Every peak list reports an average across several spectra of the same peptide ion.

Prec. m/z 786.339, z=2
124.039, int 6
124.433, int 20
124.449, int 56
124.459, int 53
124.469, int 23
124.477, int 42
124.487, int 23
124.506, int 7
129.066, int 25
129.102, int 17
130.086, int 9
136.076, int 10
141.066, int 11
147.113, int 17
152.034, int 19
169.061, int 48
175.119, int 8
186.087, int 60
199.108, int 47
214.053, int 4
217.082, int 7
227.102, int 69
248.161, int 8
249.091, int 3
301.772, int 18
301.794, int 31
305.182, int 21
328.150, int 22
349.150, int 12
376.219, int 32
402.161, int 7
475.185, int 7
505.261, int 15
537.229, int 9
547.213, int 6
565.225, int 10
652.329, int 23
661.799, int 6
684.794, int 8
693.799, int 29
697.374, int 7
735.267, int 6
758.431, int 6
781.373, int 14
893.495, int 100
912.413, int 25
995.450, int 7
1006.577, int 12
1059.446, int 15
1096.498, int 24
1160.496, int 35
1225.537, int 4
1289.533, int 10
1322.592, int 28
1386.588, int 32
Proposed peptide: GQPETM[Oxidation]MEFEAGTK
Est. probability: 0.95
Modifications: oxidation on M6; Cleavages seen: 12 of 13; Order not fixed by the main ion series: G1-Q2
Fragment annotation: {"147.113": "y1 +K", "248.161": "y2 +T", "305.182": "y3 +G", "376.219": "y4 +A", "505.261": "y5 +E", "652.329": "y6 +F", "781.373": "y7 +E", "912.413": "y8 +M", "1059.446": "y9 +M[Oxidation]", "1160.496": "y10 +T", "1289.533": "y11 +E", "1386.588": "y12 +P", "693.799": "y12^2", "186.087": "b2 +GQ", "129.102": "y1-18", "130.086": "y1-17", "995.450": "y9-64", "1096.498": "y10-64", "1225.537": "y11-64", "1322.592": "y12-64", "661.799": "y12-64^2", "684.794": "y12-18^2", "169.061": "b2-17", "328.150": "internal PET", "475.185": "internal PETM[Oxidation]", "735.267": "internal PETM[Oxidation]ME"}

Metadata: The sample comes from Escherichia coli. Fragmentation type: HCD.